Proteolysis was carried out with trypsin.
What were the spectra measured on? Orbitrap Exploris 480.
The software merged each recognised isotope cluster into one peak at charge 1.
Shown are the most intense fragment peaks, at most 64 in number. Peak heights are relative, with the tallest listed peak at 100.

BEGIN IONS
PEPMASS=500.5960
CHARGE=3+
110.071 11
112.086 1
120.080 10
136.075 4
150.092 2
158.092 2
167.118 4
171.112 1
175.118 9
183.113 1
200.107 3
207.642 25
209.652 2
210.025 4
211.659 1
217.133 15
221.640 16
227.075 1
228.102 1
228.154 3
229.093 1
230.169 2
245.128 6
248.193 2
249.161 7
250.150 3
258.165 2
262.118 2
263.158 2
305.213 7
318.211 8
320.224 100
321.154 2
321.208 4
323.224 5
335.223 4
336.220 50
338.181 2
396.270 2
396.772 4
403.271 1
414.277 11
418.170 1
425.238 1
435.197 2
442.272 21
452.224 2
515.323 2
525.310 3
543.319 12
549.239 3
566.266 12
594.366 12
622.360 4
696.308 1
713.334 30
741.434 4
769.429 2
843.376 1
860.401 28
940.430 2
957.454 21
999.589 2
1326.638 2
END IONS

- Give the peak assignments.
  y1 = 175.118 | y2 = 338.181 | y3 = 452.224 | y4 = 566.266 | y5 = 713.334 | y6 = 860.401 | y7 = 957.454 | b1 = 442.272 | b1^2 = 221.640 | b2 = 543.319 | y1-17 = 158.092 | y2-17 = 321.154 | y3-17 = 435.197 | y4-17 = 549.239 | y5-17 = 696.308 | y6-17 = 843.376 | y7-17 = 940.430 | b2-18 = 525.310 | b2-18^2 = 263.158 | b3-18 = 622.360 | b4-18 = 769.429 | a1 = 414.277 | a2 = 515.323 | int(PF-28) = 217.133 | int(NN) = 229.093 | int(PF) = 245.128 | int(FN) = 262.118 | immonium H = 110.071 | immonium R-17 = 112.086 | immonium F = 120.080 | immonium Y = 136.075 | intact tag = 305.213

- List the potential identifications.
  #1 (+304.21)-HTPFFNNYR, 99%

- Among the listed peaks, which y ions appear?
  y1, y2, y3, y4, y5, y6 and y7.

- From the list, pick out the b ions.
  b1 and b2.

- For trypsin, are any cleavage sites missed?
  There are none.

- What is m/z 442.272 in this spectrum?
  The peak at m/z 442.272 is the ion b1, which here means the first residue (H), charge 1+.